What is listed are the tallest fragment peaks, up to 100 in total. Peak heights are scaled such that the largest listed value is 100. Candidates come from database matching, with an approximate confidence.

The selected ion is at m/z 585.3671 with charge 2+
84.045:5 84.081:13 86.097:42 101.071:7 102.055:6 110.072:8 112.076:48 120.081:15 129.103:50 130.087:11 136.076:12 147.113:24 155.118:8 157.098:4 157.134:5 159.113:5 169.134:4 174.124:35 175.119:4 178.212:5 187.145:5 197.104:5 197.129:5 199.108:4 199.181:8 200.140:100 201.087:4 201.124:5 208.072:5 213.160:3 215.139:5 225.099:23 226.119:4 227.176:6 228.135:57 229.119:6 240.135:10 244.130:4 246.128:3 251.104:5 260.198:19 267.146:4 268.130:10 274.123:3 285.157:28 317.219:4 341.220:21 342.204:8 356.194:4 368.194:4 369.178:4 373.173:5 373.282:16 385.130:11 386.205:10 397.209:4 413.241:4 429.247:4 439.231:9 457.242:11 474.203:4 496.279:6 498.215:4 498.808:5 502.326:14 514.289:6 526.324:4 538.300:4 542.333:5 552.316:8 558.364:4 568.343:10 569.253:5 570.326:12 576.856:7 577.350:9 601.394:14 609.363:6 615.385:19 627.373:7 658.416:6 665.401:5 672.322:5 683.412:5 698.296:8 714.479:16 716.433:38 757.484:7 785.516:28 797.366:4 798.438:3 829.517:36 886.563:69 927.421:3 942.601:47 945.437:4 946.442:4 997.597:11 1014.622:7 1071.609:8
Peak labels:
147.113 → y(1)
260.198 → y(2)
373.282 → y(3)
601.394 → y(5)
1014.622 → y(9)
341.220 → b(3)
129.103 → y(1)-18
130.087 → y(1)-17
997.597 → y(9)-17
498.808 → y(9)-18^2
342.204 → int IDI
84.081 → imm K-17
86.097 → imm L/I
Sequence: (+42.01)-IKGIDIN(+0.98)ILK (90%)
Modified residues: acetylation on the N-terminus and deamidation on N7; Chemical formula: C54H96N12O16; Cleavages seen: 6 of 9; Residues whose order the peaks leave open: K2-G3, I4-D5, I6-N7

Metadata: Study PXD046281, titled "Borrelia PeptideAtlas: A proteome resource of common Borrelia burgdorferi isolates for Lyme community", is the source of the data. Sample species: Borreliella burgdorferi. Sample details: run type: fraction series; strain: B31-5A4; extract: total proteome, high pH reversed-phase fractionation; fraction: fraction 12.